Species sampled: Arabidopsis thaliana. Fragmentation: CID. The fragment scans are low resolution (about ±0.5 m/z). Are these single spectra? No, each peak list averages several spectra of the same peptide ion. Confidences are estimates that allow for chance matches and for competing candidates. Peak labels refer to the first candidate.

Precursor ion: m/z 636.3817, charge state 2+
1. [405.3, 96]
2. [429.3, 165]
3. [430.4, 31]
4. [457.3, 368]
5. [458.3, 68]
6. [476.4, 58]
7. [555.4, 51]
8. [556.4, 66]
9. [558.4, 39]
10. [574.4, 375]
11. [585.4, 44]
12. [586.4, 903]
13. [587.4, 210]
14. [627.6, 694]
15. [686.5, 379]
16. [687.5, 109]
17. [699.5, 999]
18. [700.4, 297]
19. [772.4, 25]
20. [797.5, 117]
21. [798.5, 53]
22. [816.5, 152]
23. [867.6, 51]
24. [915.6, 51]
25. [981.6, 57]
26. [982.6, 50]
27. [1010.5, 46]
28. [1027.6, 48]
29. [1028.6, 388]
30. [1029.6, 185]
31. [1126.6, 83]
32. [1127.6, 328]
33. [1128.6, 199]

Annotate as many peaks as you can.
405.3 y2
429.3 a4
457.3 b4
476.4 y3
555.4 y4-H2O
556.4 y4-NH3
558.4 a5
586.4 b5
587.4 b5 13C
627.6 parent-H2O++
686.5 y5
687.5 y5 13C
699.5 b6
700.4 b6 13C
797.5 y6-H2O
867.6 b8
981.6 b9
1010.5 y9-H2O
1028.6 y9
1029.6 y9 13C

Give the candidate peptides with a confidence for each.
[iTRAQ4plex]-VGGVEIPANK[iTRAQ4plex]
P(correct): 99%
Close rivals: none